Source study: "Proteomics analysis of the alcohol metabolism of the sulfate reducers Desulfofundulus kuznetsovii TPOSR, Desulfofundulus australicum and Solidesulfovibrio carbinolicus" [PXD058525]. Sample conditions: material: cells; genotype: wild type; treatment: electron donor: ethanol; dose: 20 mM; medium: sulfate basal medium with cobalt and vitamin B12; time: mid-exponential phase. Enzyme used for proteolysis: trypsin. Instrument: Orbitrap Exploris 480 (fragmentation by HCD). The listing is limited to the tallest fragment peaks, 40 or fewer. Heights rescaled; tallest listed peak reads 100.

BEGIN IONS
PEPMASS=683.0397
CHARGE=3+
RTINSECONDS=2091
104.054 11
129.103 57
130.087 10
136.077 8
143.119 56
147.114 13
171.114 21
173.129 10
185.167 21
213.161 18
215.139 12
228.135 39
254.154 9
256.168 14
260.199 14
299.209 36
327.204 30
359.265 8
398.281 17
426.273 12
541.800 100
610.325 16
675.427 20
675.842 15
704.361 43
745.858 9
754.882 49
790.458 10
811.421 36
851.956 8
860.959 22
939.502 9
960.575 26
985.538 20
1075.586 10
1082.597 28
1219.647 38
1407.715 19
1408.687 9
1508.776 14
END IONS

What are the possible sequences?
GLGVVLTGMGSDGLDGMKVLK
Probability: 0.99
Other contenders: none

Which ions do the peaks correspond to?
104.054 Imm-M | 129.103 y1-H2O | 130.087 y1-NH3 | 143.119 a2 | 147.114 y1 | 171.114 b2 | 185.167 int. VL-CO | 213.161 int. VL | 215.139 int. LT | 228.135 b3 | 256.168 int. GVV | 260.199 y2 | 299.209 a4 | 327.204 b4 | 359.265 y3 | 398.281 a5 | 426.273 b5 | 610.325 y12++ | 675.427 y6 | 675.842 y13++ | 704.361 y14++ | 754.882 y15++ | 790.458 y7 | 811.421 y16++ | 851.956 y17-H2O++ | 860.959 y17++ | 960.575 y9 | 1075.586 y10 | 1219.647 y12 | 1407.715 y14 | 1508.776 y15